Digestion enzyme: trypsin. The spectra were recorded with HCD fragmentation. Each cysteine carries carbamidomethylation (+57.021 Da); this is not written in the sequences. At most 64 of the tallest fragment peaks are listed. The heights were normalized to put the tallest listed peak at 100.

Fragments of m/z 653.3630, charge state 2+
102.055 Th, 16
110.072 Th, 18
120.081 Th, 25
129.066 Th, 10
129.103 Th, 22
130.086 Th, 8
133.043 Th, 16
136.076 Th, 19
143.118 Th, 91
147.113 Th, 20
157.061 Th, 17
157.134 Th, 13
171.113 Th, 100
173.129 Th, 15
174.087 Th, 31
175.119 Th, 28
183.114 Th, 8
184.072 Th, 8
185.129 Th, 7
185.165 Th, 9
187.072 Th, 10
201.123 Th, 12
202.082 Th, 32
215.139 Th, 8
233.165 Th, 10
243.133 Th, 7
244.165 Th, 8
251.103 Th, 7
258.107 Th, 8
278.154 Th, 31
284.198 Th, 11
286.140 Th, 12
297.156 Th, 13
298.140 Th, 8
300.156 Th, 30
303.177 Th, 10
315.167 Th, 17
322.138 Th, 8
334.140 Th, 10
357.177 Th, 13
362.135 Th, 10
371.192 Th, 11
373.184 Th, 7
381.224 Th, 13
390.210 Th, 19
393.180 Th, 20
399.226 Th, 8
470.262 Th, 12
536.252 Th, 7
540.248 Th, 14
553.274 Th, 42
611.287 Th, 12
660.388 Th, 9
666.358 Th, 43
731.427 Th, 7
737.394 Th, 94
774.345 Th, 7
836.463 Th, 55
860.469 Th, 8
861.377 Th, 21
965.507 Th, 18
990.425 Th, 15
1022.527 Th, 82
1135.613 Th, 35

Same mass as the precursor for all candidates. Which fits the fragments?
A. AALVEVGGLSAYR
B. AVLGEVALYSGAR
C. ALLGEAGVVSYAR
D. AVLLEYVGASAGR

Answer: B
Matched b and y fragment ions: 2 for A, 13 for B, 2 for C and 7 for D.

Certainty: secure, 99%
Peak labels: 102.055 (E immonium); 129.066 (GA internal); 136.076 (Y immonium); 143.118 (a2); 157.134 (AL-CO internal); 171.113 (b2); 175.119 (y1); 185.129 (AL internal); 187.072 (GE internal); 251.103 (YS internal); 284.198 (b3); 286.140 (GEV internal); 300.156 (LGE internal); 303.177 (y3); 357.177 (GEVA internal); 373.184 (y4-NH3); 390.210 (y4); 399.226 (VLGE internal); 470.262 (b5); 536.252 (y5-NH3); 553.274 (y5); 666.358 (y6); 737.394 (y7); 836.463 (y8); 965.507 (y9); 1022.527 (y10); 1135.613 (y11)